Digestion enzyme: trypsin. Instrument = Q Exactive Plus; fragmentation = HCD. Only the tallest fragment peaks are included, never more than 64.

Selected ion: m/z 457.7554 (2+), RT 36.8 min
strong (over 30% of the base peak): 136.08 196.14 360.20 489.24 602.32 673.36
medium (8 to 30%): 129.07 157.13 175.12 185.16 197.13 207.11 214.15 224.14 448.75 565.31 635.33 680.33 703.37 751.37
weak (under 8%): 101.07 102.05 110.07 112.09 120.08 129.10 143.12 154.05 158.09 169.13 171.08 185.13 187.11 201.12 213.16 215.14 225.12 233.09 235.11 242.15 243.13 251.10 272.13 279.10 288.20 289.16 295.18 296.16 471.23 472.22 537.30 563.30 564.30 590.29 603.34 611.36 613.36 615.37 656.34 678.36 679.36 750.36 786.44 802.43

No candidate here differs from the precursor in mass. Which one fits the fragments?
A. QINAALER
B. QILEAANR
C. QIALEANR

C, that is, QIALEANR. The number of matched b and y ions is 5 for A, 6 for B and 8 for C.

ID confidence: secure
Fragment ions: a1 (101.07); Imm-E (102.05); Imm-R-NH3 (112.09); int. IA-CO (157.13); y1-NH3 (158.09); y1 (175.12); int. IA (185.13); a2 (214.15); int. LE-CO (215.14); b2-H2O (224.14); b2-NH3 (225.12); b2 (242.15); int. LE (243.13); y2-NH3 (272.13); y2 (289.16); b3-H2O (295.18); b3-NH3 (296.16); y3 (360.20); parent-H2O^2 (448.75); y4-H2O (471.23); y4-NH3 (472.22); y4 (489.24); b5-H2O (537.30); y5 (602.32); y6-NH3 (656.34); y6 (673.36); y7 (786.44)